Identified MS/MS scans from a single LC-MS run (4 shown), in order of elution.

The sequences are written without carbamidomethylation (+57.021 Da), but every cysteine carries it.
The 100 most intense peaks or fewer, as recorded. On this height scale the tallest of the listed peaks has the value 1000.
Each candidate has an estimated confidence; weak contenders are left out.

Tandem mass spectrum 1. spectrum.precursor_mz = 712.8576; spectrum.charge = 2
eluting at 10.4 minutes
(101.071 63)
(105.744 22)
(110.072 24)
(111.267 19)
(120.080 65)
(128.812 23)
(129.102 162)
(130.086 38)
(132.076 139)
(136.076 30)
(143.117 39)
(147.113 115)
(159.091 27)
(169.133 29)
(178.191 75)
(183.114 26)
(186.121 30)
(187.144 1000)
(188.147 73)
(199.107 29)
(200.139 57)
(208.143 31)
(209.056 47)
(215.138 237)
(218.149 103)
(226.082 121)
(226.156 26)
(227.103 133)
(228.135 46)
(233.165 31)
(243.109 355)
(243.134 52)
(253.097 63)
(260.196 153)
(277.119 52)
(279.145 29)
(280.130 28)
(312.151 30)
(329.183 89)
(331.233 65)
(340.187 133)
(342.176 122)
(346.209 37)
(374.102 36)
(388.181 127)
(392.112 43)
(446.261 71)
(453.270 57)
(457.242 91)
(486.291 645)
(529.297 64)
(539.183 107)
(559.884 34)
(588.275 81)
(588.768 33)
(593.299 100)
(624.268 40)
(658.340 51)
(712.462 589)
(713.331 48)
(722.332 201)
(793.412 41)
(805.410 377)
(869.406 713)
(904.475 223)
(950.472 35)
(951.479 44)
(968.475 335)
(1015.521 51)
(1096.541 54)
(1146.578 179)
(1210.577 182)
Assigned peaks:
m/z 147.113: y1 +K
m/z 218.149: y2 +A
m/z 331.233: y3 +I
m/z 446.261: y4 +D
m/z 593.299: y5 +M(ox)
m/z 722.332: y6 +E
m/z 869.406: y7 +F
m/z 968.475: y8 +V
m/z 1096.541: y9 +Q
m/z 1210.577: y10 +N
m/z 215.138: b2 +TI
m/z 329.183: b3 +N
m/z 457.242: b4 +Q
m/z 129.102: y1-H2O
m/z 130.086: y1-NH3
m/z 200.139: y2-H2O
m/z 529.297: y5-CH4SO
m/z 658.340: y6-CH4SO
m/z 805.410: y7-CH4SO
m/z 904.475: y8-CH4SO
m/z 950.472: y8-H2O
m/z 1146.578: y10-CH4SO
m/z 312.151: b3-NH3
m/z 187.144: a2
m/z 228.135: internal IN
m/z 243.109: internal NQ
m/z 277.119: internal FE
m/z 342.176: internal NQV
m/z 374.102: internal EM(ox)D-H2O
m/z 392.112: internal EM(ox)D
m/z 539.183: internal FEM(ox)D
m/z 101.071: imm Q
m/z 120.080: imm F
m/z 188.147: a2+i
Best hit: TINQVFEM(ox)DIAK
How sure: 99%
Next best: none in contention
Share of listed intensity explained: 63%; Order not shown by the fragments: T1-I2

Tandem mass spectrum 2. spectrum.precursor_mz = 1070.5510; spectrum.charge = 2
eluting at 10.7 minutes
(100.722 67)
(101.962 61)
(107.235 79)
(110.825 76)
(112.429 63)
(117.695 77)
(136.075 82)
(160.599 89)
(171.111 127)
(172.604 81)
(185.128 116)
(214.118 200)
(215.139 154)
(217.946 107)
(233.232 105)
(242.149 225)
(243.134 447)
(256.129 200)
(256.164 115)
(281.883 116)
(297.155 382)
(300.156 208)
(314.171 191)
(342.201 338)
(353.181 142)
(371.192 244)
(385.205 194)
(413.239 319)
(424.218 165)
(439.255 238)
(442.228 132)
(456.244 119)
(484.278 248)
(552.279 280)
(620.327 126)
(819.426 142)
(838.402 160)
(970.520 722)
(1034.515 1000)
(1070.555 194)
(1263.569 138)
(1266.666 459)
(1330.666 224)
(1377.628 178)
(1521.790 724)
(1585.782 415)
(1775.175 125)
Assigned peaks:
m/z 620.327: y6
m/z 838.402: y8 +AM(ox)
m/z 1034.515: y10 +PV
m/z 1330.666: y13 +PAQ
m/z 1585.782: y16 +PGT
m/z 243.134: b2 +LE
m/z 342.201: b3 +V
m/z 413.239: b4 +A
m/z 484.278: b5 +A
m/z 970.520: y10-CH4SO
m/z 1266.666: y13-CH4SO
m/z 1521.790: y16-CH4SO
m/z 215.139: a2
m/z 1070.555: prec^2
m/z 214.118: internal AAA
m/z 242.149: internal VAA
m/z 256.129: internal PGT
m/z 297.155: internal PAQ
m/z 300.156: internal EVA
m/z 353.181: internal PGTP
m/z 371.192: internal EVAA
m/z 424.218: internal PGTPA
m/z 552.279: internal PGTPAQ
Best hit: LEVAAAPGTPAQPVAM(ox)SLSADK
How sure: 90%
Next best: none in contention
Share of listed intensity explained: 73%; Order not shown by the fragments: L1-E2, P7-T9, P10-Q12, P13-V14, A15-M16, S17-K22

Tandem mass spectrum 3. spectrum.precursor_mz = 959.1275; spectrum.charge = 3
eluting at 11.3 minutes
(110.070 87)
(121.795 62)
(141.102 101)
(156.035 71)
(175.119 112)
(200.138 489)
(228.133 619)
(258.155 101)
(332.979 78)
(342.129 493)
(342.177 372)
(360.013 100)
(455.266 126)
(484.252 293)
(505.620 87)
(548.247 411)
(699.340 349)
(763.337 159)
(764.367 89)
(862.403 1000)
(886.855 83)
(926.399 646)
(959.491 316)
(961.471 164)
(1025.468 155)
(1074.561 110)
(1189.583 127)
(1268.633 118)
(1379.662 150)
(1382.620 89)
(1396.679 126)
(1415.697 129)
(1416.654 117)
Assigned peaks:
m/z 175.119: y1 +R
m/z 548.247: y4 +PEM(ox)
m/z 763.337: y6 +SQ
m/z 926.399: y7 +Y
m/z 1025.468: y8 +V
m/z 1382.620: y11 +EDL
m/z 228.133: b2 +NL
m/z 342.177: b3 +N
m/z 1268.633: b11
m/z 1396.679: b12 +Q
m/z 258.155: y2-CH4SO
m/z 484.252: y4-CH4SO
m/z 699.340: y6-CH4SO
m/z 862.403: y7-CH4SO
m/z 961.471: y8-CH4SO
m/z 1074.561: y9-CH4SO
m/z 1189.583: y10-CH4SO
m/z 1379.662: b12-NH3
m/z 200.138: a2
m/z 342.129: internal PED
m/z 110.070: imm H
Best hit: NLNIINTHAYNQPEDLVYSQPEM(ox)R
How sure: 90%
Next best: none in contention
Share of listed intensity explained: 82%; Order not shown by the fragments: N1-L2, I4-N11, E14-L16, S19-Q20, P21-M23

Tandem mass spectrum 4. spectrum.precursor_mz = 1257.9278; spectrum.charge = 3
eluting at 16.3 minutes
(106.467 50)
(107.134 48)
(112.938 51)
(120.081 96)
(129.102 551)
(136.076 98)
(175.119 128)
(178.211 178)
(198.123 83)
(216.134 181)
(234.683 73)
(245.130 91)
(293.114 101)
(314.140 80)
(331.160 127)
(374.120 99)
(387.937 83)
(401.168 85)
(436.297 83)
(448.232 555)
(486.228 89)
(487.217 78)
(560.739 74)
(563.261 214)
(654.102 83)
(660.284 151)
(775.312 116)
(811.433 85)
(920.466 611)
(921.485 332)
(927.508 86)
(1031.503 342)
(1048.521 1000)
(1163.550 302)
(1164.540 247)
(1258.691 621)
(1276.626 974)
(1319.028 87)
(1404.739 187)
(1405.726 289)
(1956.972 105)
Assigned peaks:
m/z 175.119: y1 +R
m/z 448.232: y3 +CI
m/z 563.261: y4 +D
m/z 920.466: y7 +PFI
m/z 1048.521: y8 +Q
m/z 1163.550: y9 +D
m/z 1276.626: y10 +L
m/z 1404.739: y11 +K
m/z 216.134: b2 +SK
m/z 331.160: b3 +D
m/z 660.284: b6 +EEA
m/z 775.312: b7 +D
m/z 1031.503: y8-NH3
m/z 198.123: b2-H2O
m/z 314.140: b3-NH3
m/z 245.130: internal PF
m/z 293.114: internal YE
m/z 374.120: internal DEE
m/z 120.081: imm F
m/z 136.076: imm Y
Best hit: SKDEEADNDNYEVLFNLEELKLDQPFIDCIR
How sure: 90%
Next best: none in contention
Share of listed intensity explained: 62%; Order not shown by the fragments: S1-K2, E4-A6, N8-L20, P25-I27, C29-I30

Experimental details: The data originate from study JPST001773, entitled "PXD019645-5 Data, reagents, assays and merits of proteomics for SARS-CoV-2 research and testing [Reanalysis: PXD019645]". Proteolysis was carried out with trypsin. Instrument used: Orbitrap Fusion Lumos.